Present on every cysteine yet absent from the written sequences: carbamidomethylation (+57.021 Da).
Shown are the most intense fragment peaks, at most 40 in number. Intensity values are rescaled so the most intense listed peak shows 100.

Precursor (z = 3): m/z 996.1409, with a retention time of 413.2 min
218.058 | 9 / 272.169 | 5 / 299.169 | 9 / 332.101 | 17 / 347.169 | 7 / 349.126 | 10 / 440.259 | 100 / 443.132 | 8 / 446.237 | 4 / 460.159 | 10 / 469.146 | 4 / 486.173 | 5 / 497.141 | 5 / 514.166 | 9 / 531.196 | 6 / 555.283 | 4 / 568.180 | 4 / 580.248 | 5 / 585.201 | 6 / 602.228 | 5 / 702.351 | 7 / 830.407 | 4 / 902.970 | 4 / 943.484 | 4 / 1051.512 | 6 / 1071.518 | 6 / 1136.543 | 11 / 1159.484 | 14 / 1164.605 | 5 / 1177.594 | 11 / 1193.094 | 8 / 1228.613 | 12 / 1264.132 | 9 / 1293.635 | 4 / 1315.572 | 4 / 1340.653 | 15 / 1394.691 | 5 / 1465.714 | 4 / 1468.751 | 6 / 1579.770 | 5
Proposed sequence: CGNQAAIMELDDSLKYSFLQFDPAPR (prob. 99%)
Modified residues: only the fixed ones | Monoisotopic mass: 2985.4001 Da | Matched intensity: 71% | Cleavages seen: 15 of 25 | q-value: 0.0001 | Observed mass: 2985.401 Da
Assignments:
218.058 b2
272.169 y2
332.101 b3
440.259 y4
443.132 b4-NH3
460.159 b4
514.166 b5-NH3
531.196 b5
555.283 y5
585.201 b6-NH3
602.228 b6
702.351 y6
830.407 y7
943.484 y8
1136.543 y19 2+
1177.594 y10
1193.094 y20 2+
1228.613 y21 2+
1264.132 y22 2+
1340.653 y11
1468.751 y12

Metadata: The sample derives from Trichoplax sp. H2. Metaproteomics of whole Trichoplax H2 animals hosting two intracellular bacterial symbionts. Pooled samples of 10 or 30 individuals were analysed to characterise symbiont physiology. No experimental contrast between conditions is designed. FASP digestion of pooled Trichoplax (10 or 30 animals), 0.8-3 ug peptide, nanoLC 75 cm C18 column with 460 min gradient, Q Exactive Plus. The sample: material: whole animals. The protease here was trypsin. Fragmentation method: HCD.